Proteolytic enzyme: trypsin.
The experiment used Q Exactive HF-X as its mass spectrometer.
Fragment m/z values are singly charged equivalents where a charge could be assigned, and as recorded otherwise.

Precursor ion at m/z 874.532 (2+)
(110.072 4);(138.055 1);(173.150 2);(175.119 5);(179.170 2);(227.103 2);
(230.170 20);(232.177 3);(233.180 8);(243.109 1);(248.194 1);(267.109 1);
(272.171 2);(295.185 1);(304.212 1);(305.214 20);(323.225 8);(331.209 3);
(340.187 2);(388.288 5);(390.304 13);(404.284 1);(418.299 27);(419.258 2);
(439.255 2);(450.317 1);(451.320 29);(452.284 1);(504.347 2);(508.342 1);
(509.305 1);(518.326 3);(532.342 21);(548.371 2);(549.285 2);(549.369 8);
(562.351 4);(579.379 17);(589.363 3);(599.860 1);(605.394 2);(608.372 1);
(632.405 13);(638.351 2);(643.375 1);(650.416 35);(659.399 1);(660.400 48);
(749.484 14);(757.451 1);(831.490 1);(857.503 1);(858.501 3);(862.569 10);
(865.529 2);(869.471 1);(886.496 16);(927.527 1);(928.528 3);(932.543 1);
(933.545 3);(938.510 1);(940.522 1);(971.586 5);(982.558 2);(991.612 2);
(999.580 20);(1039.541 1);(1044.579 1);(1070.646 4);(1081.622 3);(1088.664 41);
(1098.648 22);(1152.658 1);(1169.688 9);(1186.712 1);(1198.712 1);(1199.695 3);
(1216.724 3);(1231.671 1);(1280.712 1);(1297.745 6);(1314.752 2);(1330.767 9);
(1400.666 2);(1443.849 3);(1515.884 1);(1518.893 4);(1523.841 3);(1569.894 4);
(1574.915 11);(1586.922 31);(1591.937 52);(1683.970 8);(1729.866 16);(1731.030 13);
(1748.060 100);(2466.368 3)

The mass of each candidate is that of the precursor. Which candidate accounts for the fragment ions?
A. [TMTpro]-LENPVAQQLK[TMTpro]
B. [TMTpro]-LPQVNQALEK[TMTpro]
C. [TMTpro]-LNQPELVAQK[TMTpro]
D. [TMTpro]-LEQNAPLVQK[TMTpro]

C, [TMTpro]-LNQPELVAQK[TMTpro]. b and y ions that find a matching peak: 6 for A, 4 for B, 18 for C and 6 for D.

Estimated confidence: confident, 99%
Peak annotations: 227.10 [internal PE], 243.11 [internal NQ], 305.21 [whole tag], 340.19 [internal PEL], 390.30 [a1], 418.30 [b1], 439.26 [internal PELV], 451.32 [y1], 504.35 [a2], 532.34 [b2], 562.35 [y2-NH3], 579.38 [y2], 599.86 [y8-H2O^2], 632.41 [a3], 638.35 [internal PELVAQ], 643.38 [b3-NH3], 650.42 [y3], 660.40 [b3], 749.48 [y4], 757.45 [b4], 858.50 [a5], 862.57 [y5], 865.53 [prec-H2O^2], 869.47 [b5-NH3], 886.50 [b5], 971.59 [a6], 982.56 [b6-NH3], 991.61 [y6], 999.58 [b6], 1070.65 [y7-H2O], 1081.62 [b7-NH3], 1088.66 [y7], 1098.65 [b7], 1152.66 [b8-NH3], 1169.69 [b8], 1198.71 [y8-H2O], 1199.70 [y8-NH3], 1216.72 [y8], 1280.71 [b9-NH3], 1297.75 [b9], 1330.77 [y9], 1748.06 [prec]